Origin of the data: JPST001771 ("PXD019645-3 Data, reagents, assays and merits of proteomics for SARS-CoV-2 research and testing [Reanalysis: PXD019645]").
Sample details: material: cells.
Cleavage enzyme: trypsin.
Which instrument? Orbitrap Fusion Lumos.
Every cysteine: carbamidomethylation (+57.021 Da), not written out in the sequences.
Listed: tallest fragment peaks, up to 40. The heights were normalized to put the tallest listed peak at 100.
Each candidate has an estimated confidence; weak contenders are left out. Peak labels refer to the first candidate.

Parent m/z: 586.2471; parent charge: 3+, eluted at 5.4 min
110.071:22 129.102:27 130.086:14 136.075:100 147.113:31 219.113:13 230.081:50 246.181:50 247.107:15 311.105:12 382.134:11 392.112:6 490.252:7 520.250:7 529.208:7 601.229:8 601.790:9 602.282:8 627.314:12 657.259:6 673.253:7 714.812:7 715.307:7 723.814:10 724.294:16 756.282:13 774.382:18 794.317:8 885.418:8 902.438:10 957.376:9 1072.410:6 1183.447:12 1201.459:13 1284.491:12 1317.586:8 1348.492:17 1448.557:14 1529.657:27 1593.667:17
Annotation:
- 147.11: y_1+ +K
- 246.18: y_2+ +V
- 490.25: y_4+ +ED
- 627.31: y_5+ +H
- 774.38: y_6+ +F
- 902.44: y_7+ +Q
- 520.25: y_8++ +H
- 601.79: y_9++ +Y
- 1317.59: y_10+ +D
- 723.81: y_11++ +E
- 1593.67: y_12+ +M[Oxidation]
- 311.11: b_2+ +YM[Oxidation]
- 756.28: b_11++
- 129.10: y_1-H2O+
- 130.09: y_1-NH3+
- 885.42: y_7-NH3+
- 714.81: y_11-H2O++
- 715.31: y_11-NH3++
- 247.11: b_2-CH4SO+
- 382.13: HED internal
- 392.11: M[Oxidation]ED internal
- 529.21: FHED internal
- 110.07: imm H
- 136.08: imm Y
Leading candidate: YM[Oxidation]EDYHQFHEDVK, probability 0.99
PTMs: oxidation on M2 | Formula: C78H105N19O26S | Precursor error: -0.2 ppm | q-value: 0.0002